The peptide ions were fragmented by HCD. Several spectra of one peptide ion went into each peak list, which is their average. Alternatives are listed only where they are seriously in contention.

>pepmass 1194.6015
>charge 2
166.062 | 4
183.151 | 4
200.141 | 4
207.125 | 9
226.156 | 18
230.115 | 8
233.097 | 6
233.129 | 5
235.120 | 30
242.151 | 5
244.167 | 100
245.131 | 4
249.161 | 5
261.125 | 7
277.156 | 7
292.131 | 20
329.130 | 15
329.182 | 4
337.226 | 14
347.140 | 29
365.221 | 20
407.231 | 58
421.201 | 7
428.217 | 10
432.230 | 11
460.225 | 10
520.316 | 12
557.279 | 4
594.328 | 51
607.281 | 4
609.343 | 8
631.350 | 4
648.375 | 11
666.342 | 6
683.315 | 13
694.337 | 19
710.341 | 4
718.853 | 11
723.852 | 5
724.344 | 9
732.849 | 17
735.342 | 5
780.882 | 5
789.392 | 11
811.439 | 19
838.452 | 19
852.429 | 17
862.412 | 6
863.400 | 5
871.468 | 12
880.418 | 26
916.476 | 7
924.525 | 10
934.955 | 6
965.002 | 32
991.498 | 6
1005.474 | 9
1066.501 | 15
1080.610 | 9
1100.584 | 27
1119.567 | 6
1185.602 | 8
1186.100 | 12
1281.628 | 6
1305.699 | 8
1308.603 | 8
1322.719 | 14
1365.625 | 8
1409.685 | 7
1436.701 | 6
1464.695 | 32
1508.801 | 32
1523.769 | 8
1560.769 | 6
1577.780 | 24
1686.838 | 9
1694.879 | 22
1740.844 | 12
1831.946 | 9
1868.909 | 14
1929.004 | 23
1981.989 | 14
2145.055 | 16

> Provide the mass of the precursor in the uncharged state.
2387.188 Da, calculated as (m/z − 1.00728) × 2.

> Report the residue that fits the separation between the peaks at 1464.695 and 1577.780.
The difference is 113.085, which corresponds to leucine or isoleucine (L/I), residue mass 113.084.

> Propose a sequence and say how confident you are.
MTNLPHWWQNGVIYQIYPK - secure

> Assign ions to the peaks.
244.167 (y2+) | 407.231 (y3+) | 520.316 (y4+) | 648.375 (y5+) | 811.439 (y6+) | 924.525 (y7+) | 1080.610 (y9+) | 1322.719 (y11+) | 1508.801 (y12+) | 1694.879 (y13+) | 1831.946 (y14+) | 916.476 (y14++) | 1929.004 (y15+) | 965.002 (y15++) | 233.097 (b2+) | 347.140 (b3+) | 460.225 (b4+) | 557.279 (b5+) | 694.337 (b6+) | 880.418 (b7+) | 1066.501 (b8+) | 1308.603 (b10+) | 1365.625 (b11+) | 683.315 (b11++) | 1464.695 (b12+) | 732.849 (b12++) | 1577.780 (b13+) | 789.392 (b13++) | 1740.844 (b14+) | 1868.909 (b15+) | 934.955 (b15++) | 1981.989 (b16+) | 991.498 (b16++) | 2145.055 (b17+) | 226.156 (y2-H2O+) | 631.350 (y5-NH3+) | 1305.699 (y11-NH3+) | 329.130 (b3-H2O+) | 862.412 (b7-H2O+) | 863.400 (b7-NH3+) | 723.852 (b12-H2O++) | 724.344 (b12-NH3++) | 780.882 (b13-NH3++) | 432.230 (a4+) | 666.342 (a6+) | 852.429 (a7+) | 1436.701 (a12+) | 1185.602 (precursor-H2O++) | 1186.100 (precursor-NH3++) | 207.125 (int(PH-CO)) | 233.129 (int(YP-CO)) | 235.120 (int(PH)) | 242.151 (int(QI)) | 249.161 (int(IY-CO)) | 261.125 (int(YP)) | 277.156 (int(IY)) | 292.131 (int(YQ)) | 329.182 (int(TNL)) | 421.201 (int(PHW)) | 607.281 (int(PHWW)) | 735.342 (int(PHWWQ))